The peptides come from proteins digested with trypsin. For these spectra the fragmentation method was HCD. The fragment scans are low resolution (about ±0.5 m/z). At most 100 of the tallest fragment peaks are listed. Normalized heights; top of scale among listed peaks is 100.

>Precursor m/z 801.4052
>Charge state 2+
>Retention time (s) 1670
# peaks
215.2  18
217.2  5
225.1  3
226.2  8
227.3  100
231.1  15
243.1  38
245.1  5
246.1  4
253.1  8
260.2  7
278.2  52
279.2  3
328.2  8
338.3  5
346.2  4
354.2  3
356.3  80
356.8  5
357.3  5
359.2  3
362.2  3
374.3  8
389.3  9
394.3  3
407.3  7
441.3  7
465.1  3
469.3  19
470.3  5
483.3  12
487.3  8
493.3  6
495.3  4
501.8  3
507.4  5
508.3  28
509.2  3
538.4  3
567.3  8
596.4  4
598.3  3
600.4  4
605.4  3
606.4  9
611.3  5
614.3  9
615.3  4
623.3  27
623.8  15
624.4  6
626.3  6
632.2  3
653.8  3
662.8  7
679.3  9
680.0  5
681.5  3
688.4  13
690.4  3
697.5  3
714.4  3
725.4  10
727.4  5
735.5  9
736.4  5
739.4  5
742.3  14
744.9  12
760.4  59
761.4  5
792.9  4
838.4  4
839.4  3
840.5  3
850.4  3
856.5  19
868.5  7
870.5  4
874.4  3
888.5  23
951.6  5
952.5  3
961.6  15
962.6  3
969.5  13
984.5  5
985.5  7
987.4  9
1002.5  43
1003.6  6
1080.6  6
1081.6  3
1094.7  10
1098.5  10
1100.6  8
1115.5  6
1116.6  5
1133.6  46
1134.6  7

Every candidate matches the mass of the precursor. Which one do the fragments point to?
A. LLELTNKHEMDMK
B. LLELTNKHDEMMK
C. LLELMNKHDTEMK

C. In terms of matched b and y ions, the counts are 11 for A, 11 for B and 21 for C.

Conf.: confident, 99%
Explained peaks: b2 at 227.3, y2-H2O at 260.2, y2 at 278.2, a3 at 328.2, b3-H2O at 338.3, b3 at 356.3, y3-H2O at 389.3, y3 at 407.3, a4 at 441.3, b4 at 469.3, b4 iso1 at 470.3, y4 at 508.3, y4 iso1 at 509.2, b5 at 600.4, y5-NH3 at 606.4, y5 at 623.3, y10 2+ at 623.8, y11-H2O 2+ at 679.3, y11 2+ at 688.4, b6-NH3 at 697.5, b6 at 714.4, y6-H2O at 742.3, y12 2+ at 744.9, y6 at 760.4, y6 iso1 at 761.4, y7-H2O at 870.5, y7 at 888.5, b8-H2O at 961.6, y8-H2O at 984.5, y8-NH3 at 985.5, y8 at 1002.5, y8 iso1 at 1003.6, b9 at 1094.7, y9-H2O at 1115.5, y9 at 1133.6, y9 iso1 at 1134.6